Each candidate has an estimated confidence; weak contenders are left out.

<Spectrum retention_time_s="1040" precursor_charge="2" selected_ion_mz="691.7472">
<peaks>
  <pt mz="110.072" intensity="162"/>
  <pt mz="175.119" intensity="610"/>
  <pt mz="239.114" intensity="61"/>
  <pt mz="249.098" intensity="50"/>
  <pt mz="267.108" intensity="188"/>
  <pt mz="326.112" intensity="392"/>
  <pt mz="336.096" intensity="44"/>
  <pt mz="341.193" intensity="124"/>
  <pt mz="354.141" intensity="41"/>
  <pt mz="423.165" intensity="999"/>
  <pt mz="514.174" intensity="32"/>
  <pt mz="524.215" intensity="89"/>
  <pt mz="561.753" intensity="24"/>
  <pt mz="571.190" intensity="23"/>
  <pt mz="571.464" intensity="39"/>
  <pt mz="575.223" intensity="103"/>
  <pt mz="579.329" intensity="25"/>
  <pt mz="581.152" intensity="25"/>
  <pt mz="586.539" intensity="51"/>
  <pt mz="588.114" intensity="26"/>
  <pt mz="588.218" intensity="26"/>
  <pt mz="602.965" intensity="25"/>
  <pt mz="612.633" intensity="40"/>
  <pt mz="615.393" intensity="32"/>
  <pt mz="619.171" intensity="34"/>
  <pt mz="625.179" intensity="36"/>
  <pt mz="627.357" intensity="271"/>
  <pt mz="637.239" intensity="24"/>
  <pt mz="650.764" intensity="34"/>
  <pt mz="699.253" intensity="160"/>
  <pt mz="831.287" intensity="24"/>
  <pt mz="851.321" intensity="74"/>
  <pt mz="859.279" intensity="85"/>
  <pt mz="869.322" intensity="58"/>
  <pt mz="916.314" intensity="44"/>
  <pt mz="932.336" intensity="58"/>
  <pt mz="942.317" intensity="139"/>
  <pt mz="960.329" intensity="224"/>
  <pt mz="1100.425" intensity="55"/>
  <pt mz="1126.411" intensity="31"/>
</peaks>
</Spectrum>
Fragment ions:
m/z 175.119: y1 +R
m/z 326.112: y2 +C(triox)
m/z 423.165: y3 +P
m/z 524.215: y4 +T
m/z 869.322: y7 +GQC(cam)
m/z 267.108: b2 +HE
m/z 354.141: b3 +S
m/z 514.174: b4 +C(cam)
m/z 571.190: b5 +G
m/z 699.253: b6 +Q
m/z 859.279: b7 +C(cam)
m/z 960.329: b8 +T
m/z 249.098: b2-H2O
m/z 942.317: b8-H2O
m/z 239.114: a2
m/z 831.287: a7
m/z 932.336: a8
m/z 110.072: imm(H)
Top candidate: HESC(cam)GQC(cam)TPC(triox)R 85%
PTMs: carbamidomethylation on C4, carbamidomethylation on C7 and trioxidation on C10 | Chemical formula: C49H79N19O22S3 | Measured neutral mass: 1381.480 Da | Order not shown by the fragments: H1-E2

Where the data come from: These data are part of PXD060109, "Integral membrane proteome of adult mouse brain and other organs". The origin of the sample is Mus musculus. The sample: genotype: wild type; material: kidney; extract: integral membrane fraction (carbonate-extracted); time: adult. Digestion enzyme: trypsin.